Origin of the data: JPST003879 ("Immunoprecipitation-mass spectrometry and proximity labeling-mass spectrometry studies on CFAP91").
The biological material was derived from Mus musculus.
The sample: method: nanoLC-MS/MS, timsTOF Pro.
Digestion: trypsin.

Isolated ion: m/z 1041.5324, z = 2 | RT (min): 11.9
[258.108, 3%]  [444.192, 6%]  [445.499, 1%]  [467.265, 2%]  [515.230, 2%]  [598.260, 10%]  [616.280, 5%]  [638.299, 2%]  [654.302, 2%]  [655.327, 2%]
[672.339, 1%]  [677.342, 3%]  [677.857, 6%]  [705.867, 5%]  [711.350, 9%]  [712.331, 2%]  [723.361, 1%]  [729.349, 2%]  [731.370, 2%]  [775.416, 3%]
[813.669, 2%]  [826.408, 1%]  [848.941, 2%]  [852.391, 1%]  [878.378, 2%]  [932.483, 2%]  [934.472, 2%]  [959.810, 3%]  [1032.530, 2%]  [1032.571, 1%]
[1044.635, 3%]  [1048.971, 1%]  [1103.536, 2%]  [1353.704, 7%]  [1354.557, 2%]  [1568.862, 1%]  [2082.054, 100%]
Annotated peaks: 444.192 = b3, 515.230 = b4, 598.260 = b5-18, 616.280 = b5, 711.350 = b6-18, 729.349 = b6, 775.416 = y14-18^2, 826.408 = b7, 932.483 = y8, 1032.530 = parent-18^2, 1353.704 = y12
Match: [Carbamidomethyl]-AWEATLPPLNDSVQAEKR
Confidence: 35%
Competing matches: other - 65%